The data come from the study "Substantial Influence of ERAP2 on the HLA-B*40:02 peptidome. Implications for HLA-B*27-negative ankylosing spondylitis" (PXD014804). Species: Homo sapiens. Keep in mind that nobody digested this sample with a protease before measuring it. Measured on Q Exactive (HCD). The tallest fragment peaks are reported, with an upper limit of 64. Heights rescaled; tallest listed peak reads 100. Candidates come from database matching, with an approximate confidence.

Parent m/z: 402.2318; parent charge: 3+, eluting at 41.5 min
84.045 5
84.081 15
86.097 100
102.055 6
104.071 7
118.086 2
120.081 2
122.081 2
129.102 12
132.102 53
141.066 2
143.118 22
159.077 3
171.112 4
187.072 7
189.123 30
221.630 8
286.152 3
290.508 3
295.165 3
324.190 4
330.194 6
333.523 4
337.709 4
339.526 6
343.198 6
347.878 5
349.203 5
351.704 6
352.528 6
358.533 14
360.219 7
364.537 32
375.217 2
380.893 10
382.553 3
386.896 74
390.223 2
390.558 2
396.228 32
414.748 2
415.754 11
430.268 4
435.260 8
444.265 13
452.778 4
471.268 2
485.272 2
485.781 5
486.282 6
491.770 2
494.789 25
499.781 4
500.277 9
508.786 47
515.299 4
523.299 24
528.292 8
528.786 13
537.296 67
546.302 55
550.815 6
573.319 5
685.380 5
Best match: RERFLKGEGL
Confidence in the match: 0.99
Modified residues: none
Elemental formula: C53H89N17O15
Monoisotopic mass: 1203.6724 Da
Error: +1.0 ppm
Explained intensity: 61%
Backbone bonds with an ion: 8 of 9
Neutral mass: 1203.674 Da
Order taken from the database: R1-E2
Assignments: 84.045 imm(E-18) | 84.081 imm(K-17) | 86.097 imm(L/I) | 102.055 imm(E) | 120.081 imm(F) | 132.102 y1 | 159.077 int(GE-28) | 171.112 y2-18 | 187.072 int(GE) | 189.123 y2 | 221.630 b3^2 | 286.152 b2 | 295.165 b4^2 | 351.704 b5^2 | 396.228 parent-18^3 | 415.754 b6^2 | 435.260 b7-18^2 | 444.265 b7^2 | 485.272 y5-18 | 499.781 b8-18^2 | 500.277 b8-17^2 | 508.786 b8^2 | 528.292 b9-18^2 | 528.786 b9-17^2 | 537.296 b9^2 | 546.302 int(ERFL) | 685.380 b5-17